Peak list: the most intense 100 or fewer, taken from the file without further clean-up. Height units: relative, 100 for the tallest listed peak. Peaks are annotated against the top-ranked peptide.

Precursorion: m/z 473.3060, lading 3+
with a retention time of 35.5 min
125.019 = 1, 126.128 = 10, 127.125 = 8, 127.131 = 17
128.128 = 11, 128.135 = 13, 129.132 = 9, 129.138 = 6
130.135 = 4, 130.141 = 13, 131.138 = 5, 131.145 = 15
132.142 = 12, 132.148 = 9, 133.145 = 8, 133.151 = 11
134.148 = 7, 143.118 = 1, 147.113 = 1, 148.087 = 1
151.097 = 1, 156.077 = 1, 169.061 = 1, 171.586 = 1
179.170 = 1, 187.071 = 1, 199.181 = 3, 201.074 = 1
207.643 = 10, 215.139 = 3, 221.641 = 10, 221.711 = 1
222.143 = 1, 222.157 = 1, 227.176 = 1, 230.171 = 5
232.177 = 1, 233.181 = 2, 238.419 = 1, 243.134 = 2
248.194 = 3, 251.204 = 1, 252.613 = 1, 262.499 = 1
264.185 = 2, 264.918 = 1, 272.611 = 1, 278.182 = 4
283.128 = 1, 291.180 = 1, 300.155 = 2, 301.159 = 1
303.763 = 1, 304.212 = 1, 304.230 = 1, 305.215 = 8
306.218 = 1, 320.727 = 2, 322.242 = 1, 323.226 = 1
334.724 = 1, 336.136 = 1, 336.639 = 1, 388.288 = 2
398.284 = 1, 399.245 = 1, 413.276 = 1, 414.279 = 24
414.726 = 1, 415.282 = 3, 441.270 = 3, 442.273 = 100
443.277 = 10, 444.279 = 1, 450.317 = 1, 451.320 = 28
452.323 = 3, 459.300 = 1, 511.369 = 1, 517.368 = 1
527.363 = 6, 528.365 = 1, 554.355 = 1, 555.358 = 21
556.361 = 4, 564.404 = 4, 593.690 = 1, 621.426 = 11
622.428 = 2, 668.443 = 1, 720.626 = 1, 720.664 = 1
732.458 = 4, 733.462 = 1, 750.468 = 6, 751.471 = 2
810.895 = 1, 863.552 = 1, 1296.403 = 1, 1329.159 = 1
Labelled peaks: 451.320: y1+ +K[+304.2071], 564.404: y2+ +L, 621.426: y3+ +G, 750.468: y4+ +E, 863.552: y5+ +I, 442.273: b1+ +[+304.2071]-H, 221.641: b1++, 555.358: b2+ +I, 278.182: b2++, 668.443: b3+ +I, 334.724: b3++, 399.245: b4++ +E, 732.458: y4-H2O+, 414.279: a1+, 527.363: a2+, 169.061: EG-H2O internal, 187.071: EG internal, 199.181: II-CO internal, 215.139: IE-CO internal, 227.176: II internal, 243.134: IE internal, 300.155: IEG internal, 305.215: whole tag, 126.128: tag reporter, 127.125: tag reporter, 127.131: tag reporter, 128.128: tag reporter, 128.135: tag reporter, 129.132: tag reporter, 129.138: tag reporter, 130.135: tag reporter, 130.141: tag reporter, 131.138: tag reporter, 131.145: tag reporter, 132.142: tag reporter, 132.148: tag reporter, 133.145: tag reporter, 133.151: tag reporter, 134.148: tag reporter, 222.143: b1++ M+1, 301.159: IEG internal M+1, 306.218: whole tag M+1, 415.282: a1+ M+1, 443.277: b1+ M+1, 444.279: b1+ M+2, 452.323: y1+ M+1, 528.365: a2+ M+1, 556.361: b2+ M+1, 622.428: y3+ M+1, 733.462: y4-H2O+ M+1, 751.471: y4+ M+1
Best hit: [+304.2071]-HIIEGLK[+304.2071] (almost certain, 99%)
Modifications: a TMTpro tag on the N-terminus and a TMTpro tag on K7; Monoisotopic mass: 1416.8950 Da; Precursor mass error: +0.8 ppm; Intensity explained: 88%; Bond coverage: 6 of 6; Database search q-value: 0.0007; Neutral mass: 1416.896 Da

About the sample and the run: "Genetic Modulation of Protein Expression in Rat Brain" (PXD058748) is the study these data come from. The origin of the sample is Rattus norvegicus. Recorded for this sample: material: whole brain. For digestion, trypsin was used. Fragmentation was carried out by HCD, with Orbitrap Fusion as the instrument.